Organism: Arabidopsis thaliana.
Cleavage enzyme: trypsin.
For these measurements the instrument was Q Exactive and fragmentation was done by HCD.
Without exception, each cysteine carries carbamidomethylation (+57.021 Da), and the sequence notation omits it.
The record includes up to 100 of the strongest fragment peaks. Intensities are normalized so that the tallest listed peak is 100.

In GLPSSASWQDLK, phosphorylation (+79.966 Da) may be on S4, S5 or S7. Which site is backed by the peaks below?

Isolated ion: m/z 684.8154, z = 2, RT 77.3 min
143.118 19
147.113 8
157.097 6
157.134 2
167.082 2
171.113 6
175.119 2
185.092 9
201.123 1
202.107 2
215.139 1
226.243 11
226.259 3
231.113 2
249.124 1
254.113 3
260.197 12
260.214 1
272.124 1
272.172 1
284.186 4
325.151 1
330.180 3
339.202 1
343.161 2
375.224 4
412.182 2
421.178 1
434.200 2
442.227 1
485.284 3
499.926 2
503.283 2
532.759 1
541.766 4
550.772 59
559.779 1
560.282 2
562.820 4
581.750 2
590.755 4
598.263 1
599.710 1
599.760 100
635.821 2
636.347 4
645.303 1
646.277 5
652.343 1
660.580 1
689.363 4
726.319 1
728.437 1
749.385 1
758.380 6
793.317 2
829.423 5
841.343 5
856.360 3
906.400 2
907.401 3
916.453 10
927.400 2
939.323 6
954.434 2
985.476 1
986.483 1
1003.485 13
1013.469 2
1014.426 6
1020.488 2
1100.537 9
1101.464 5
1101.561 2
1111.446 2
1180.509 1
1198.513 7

S7 accounts for b5 at 442.227, y6 at 856.360 and y7 at 927.400, which S5 cannot do. With the modification on S7 there is a fit to y6 at 856.360, y7 at 927.400 and y8 at 1014.426; with it on S4 there is not. The modification is on S7: GLPSSAS[Phospho]WQDLK.

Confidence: 99%
Fragment annotation: 599.76 -> y10²⁺, 550.77 -> y10-H3PO4²⁺, 143.12 -> a2, 1003.49 -> y9-H3PO4, 260.20 -> y2, 916.45 -> y8-H3PO4, 185.09 -> int. PS, 1100.54 -> y10-H3PO4, 147.11 -> y1, 1198.51 -> y10, 171.11 -> b2, 758.38 -> y6-H3PO4, 157.10 -> int. PS-CO, 1014.43 -> y8, 829.42 -> y7-H3PO4, 1101.46 -> y9, 689.36 -> y5, 590.76 -> y10-H2O²⁺, 375.22 -> y3, 254.11 -> int. PSS-H2O, 856.36 -> y6, 635.82 -> p-H3PO4²⁺, 167.08 -> int. PS-H2O, 343.16 -> int. PSSA, 503.28 -> y4, 927.40 -> y7, 272.12 -> int. PSS, 1180.51 -> y10-H2O, 442.23 -> b5